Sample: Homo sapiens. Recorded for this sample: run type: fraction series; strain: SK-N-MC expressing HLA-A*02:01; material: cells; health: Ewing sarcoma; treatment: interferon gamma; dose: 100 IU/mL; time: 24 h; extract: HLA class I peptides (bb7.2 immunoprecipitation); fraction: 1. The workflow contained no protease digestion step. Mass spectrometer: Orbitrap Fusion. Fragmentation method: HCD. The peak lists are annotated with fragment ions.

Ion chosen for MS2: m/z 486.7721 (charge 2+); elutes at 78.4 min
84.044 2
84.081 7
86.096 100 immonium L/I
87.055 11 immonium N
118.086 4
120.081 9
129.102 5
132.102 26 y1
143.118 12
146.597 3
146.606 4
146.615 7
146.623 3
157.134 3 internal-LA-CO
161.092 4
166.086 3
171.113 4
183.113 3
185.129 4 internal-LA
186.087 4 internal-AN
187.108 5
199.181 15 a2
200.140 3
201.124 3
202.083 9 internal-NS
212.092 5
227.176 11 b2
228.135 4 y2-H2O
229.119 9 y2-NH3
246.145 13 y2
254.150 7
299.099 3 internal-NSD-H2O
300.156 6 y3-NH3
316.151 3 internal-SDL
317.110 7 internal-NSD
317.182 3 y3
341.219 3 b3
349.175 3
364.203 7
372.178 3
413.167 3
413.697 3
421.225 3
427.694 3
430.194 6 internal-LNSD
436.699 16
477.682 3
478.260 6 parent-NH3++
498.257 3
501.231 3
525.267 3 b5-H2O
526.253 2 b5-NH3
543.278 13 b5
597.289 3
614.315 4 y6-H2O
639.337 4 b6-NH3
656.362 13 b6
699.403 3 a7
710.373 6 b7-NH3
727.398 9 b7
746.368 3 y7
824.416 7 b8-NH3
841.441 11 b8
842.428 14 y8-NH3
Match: ILNSDLANL (prob. 99%)
Mods: none | Formula: C42H73N11O15 | Theoretical neutral mass: 971.5288 Da | Share of listed intensity explained: 70% | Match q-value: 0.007 | Observed mass: 971.530 Da | Order taken from the database: S4-D5